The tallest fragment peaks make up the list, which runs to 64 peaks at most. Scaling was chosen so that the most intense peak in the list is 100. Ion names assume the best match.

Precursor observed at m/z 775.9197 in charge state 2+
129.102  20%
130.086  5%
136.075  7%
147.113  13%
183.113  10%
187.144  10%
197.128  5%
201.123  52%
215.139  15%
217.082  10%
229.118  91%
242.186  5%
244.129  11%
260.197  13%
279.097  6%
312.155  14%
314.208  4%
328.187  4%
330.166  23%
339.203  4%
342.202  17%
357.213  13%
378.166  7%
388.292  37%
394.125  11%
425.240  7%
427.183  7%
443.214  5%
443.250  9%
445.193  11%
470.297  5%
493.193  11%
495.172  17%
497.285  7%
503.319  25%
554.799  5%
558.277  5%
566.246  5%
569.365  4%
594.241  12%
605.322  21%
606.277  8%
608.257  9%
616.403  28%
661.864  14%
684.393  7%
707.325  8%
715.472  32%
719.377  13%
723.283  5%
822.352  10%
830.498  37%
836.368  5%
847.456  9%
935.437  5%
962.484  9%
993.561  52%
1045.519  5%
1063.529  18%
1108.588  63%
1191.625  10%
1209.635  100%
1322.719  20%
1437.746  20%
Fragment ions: 147.113 -> y1 | 260.197 -> y2 | 388.292 -> y3 | 503.319 -> y4 | 616.403 -> y5 | 715.472 -> y6 | 830.498 -> y7 | 993.561 -> y8 | 497.285 -> y8^2 | 1108.588 -> y9 | 554.799 -> y9^2 | 1209.635 -> y10 | 605.322 -> y10^2 | 1322.719 -> y11 | 661.864 -> y11^2 | 1437.746 -> y12 | 719.377 -> y12^2 | 229.118 -> b2 | 342.202 -> b3 | 443.250 -> b4 | 558.277 -> b5 | 836.368 -> b7 | 935.437 -> b8 | 129.102 -> y1-H2O | 130.086 -> y1-NH3 | 242.186 -> y2-H2O | 1191.625 -> y10-H2O | 425.240 -> b4-H2O | 201.123 -> a2 | 314.208 -> a3 | 187.144 -> internal IT-CO | 197.128 -> internal IT-H2O | 215.139 -> internal IT | 217.082 -> internal TD | 244.129 -> internal DK | 279.097 -> internal DY | 312.155 -> internal DIT-H2O | 328.187 -> internal DVL | 330.166 -> internal DIT | 357.213 -> internal LDK | 378.166 -> internal YDV | 394.125 -> internal DYD | 443.214 -> internal DVLD | 445.193 -> internal DITD | 470.297 -> internal LDKL | 493.193 -> internal DYDV | 495.172 -> internal TDYD | 136.075 -> Imm-Y
Putative IDs: {"IDITDYDVLDKLK": "99%"}
Mods: none
Theoretical neutral mass: 1549.8239 Da
Mass error: +0.6 ppm
Intensity explained: 88%
Protein's organism: Prevotella intermedia
Neutral mass: 1549.825 Da
Residues the ladder does not order: none

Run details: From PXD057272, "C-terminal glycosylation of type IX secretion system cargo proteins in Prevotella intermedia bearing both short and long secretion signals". The biological source of the sample is Prevotella intermedia ATCC 25611 = DSM 20706. Conditions of this sample: strain: ATCC 25611; medium: brain-heart infusion and tryptic soy broth with hemin, vitamin K and cysteine; time: 24 h growth. Proteolysis: trypsin. Note that the instrument was Orbitrap Fusion Lumos.